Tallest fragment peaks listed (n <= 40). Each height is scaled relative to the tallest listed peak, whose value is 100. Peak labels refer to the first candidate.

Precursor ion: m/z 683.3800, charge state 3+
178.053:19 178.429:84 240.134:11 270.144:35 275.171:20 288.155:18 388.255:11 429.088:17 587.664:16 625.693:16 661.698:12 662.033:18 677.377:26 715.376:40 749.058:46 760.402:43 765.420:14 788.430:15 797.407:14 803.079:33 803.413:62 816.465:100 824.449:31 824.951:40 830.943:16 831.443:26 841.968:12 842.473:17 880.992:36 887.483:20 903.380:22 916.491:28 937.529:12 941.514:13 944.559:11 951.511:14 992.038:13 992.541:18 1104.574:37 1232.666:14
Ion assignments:
b3-H2O: 270.144
y2: 275.171
b3: 288.155
y3: 388.255
y15 3+: 587.664
prec-H2O 3+: 677.377
y13 2+: 760.402
b14 2+: 765.420
b7: 788.430
y7: 816.465
y14 2+: 824.449
y14 2+ 13C: 824.951
b15 2+: 830.943
b15 2+ 13C: 831.443
y15 2+: 880.992
b16 2+: 887.483
b8: 916.491
y16 2+: 937.529
y8: 944.559
b17 2+: 951.511
b10: 1104.574
b11: 1232.666
Hits:
1. SSILKC(+57.02)VQSTKPSLMIQK [99%]
Mods: carbamidomethylation on C6; Chemical formula: C88H158N24O27S2; Calculated mass: 2047.1170 Da; Precursor mass error: +0.6 ppm; Share of listed intensity explained: 55%; Backbone bonds with an ion: 12 of 17; Protein's organism: Homo sapiens; Precursor neutral mass: 2047.118 Da; Residues the ladder does not order: C6-V7, S9-T10, P12-L14

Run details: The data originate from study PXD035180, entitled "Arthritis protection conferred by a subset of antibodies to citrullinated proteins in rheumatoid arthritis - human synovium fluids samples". The biological material was derived from Homo sapiens. Sample conditions: material: synovial fluid, immunoprecipitated; clinical group: rheumatoid arthritis. Digest: trypsin. For these measurements the instrument was Orbitrap Fusion Lumos and fragmentation was done by HCD.